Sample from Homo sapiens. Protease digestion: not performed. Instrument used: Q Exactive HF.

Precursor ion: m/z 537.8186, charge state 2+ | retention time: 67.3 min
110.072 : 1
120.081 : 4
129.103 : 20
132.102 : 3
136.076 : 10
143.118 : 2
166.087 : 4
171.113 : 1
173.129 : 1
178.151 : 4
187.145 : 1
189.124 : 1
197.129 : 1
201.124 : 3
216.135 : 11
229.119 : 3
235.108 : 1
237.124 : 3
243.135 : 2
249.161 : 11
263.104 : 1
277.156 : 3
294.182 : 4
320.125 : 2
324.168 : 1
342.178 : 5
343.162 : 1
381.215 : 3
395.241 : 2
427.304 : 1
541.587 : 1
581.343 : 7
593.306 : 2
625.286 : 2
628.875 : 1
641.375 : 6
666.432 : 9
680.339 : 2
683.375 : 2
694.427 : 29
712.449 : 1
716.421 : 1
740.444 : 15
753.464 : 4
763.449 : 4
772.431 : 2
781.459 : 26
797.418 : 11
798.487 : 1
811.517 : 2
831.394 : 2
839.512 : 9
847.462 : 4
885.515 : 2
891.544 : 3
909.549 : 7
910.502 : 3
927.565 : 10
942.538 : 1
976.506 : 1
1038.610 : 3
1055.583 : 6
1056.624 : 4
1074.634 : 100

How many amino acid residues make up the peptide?
It has 9 residues.

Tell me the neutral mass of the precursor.
Neutral mass: 1073.623 Da; formula: (m/z − 1.00728) × 2.

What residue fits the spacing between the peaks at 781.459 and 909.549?
Gap 128.090: lysine (K), residue mass 128.095.

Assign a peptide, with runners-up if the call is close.
* [-17.0265]-QRLSLISKF: 98%

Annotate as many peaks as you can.
166.09 → y1+
294.18 → y2+
381.22 → y3+
581.34 → b5+
694.43 → b6+
781.46 → b7+
909.55 → b8+
277.16 → y2-NH3+
763.45 → b7-H2O+
891.54 → b8-H2O+
666.43 → a6+
753.46 → a7+
1074.63 → prec+
120.08 → immonium F

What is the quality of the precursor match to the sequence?
The calculated m/z comes out at 537.8189, for an error of -0.6 ppm.

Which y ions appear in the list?
y1, y2 and y3.